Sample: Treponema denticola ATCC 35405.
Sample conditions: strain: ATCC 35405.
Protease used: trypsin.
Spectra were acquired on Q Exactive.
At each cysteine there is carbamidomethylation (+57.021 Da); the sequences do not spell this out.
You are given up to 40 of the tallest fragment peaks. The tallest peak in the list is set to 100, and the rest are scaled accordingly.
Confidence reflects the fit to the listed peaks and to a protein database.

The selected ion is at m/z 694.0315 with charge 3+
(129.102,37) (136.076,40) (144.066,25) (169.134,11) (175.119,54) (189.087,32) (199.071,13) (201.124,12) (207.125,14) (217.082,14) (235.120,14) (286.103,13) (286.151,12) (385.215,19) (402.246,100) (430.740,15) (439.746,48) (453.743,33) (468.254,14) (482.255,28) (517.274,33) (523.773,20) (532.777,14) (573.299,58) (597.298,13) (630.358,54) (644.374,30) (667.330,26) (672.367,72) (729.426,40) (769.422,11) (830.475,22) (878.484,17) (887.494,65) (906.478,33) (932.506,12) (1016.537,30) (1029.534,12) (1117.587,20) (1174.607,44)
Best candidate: DTSLRVPHGTEGTVIDVQR - confident, 99%
Chemical formula: C87H146N28O31 | Calculated mass: 2079.0709 Da | Precursor mass error: +0.9 ppm | Intensity explained: 83% | Backbone bonds with an ion: 14 of 18 | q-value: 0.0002 | Protein match: DNA-directed RNA polymerase subunit beta (rpoB, Q73JJ7) | Taxon: Treponema denticola | Observed mass: 2079.073 Da
Fragment assignments: 175.12 is y1, 189.09 is a2, 199.07 is b2-H2O, 201.12 is internal-SL, 207.13 is internal-PH-CO, 217.08 is b2, 235.12 is internal-PH, 286.10 is b3-H2O, 286.15 is y2-NH3, 385.22 is b7++, 402.25 is y3, 453.74 is b8++, 482.26 is b9++, 517.27 is y4, 523.77 is b10-H2O++, 532.78 is b10++, 573.30 is b5, 597.30 is b11++, 630.36 is y5, 644.37 is a6, 667.33 is b13-H2O++, 672.37 is b6, 729.43 is y6, 769.42 is b7, 830.48 is y7, 878.48 is a8, 887.49 is y8, 906.48 is b8, 932.51 is y17++, 1016.54 is y9, 1117.59 is y10, 1174.61 is y11